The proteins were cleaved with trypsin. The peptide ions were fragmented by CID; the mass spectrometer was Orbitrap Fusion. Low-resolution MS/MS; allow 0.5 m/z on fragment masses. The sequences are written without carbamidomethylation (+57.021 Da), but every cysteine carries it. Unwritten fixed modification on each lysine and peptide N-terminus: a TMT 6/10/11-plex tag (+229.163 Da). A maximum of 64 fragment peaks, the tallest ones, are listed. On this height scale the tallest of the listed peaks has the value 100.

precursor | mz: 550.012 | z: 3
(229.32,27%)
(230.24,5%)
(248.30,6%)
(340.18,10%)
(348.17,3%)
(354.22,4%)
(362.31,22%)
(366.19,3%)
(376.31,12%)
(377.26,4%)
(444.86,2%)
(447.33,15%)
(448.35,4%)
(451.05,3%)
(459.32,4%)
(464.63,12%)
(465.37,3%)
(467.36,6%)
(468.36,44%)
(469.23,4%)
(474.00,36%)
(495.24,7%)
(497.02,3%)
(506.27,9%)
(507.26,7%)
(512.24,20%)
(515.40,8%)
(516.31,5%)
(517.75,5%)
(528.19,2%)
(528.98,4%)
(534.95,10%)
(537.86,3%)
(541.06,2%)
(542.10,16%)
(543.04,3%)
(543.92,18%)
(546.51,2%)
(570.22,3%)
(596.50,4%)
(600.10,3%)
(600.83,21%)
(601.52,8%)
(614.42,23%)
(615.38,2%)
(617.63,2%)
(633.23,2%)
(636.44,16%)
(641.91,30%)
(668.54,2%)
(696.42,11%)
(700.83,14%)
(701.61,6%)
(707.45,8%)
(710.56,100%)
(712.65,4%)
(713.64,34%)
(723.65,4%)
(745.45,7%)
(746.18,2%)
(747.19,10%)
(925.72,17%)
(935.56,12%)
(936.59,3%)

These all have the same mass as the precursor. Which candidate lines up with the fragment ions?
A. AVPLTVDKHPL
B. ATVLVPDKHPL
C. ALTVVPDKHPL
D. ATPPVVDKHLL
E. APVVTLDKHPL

Answer: C (ALTVVPDKHPL). Matched b and y ions: 9 for A, 12 for B, 14 for C, 1 for D and 9 for E.

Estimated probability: 99%
Annotation: y(2) 229.32, y(4)^2 362.31, y(3) 366.19, y(6)^2 468.36, b(9)^3 474.00, b(3) 515.40, b(4)-H2O 596.50, b(4) 614.42, b(4) isotope 615.38, b(8)^2 641.91, b(9)^2 710.56, b(5) 713.64, y(4) 723.65, b(7) 925.72, y(6) 935.56, y(6) isotope 936.59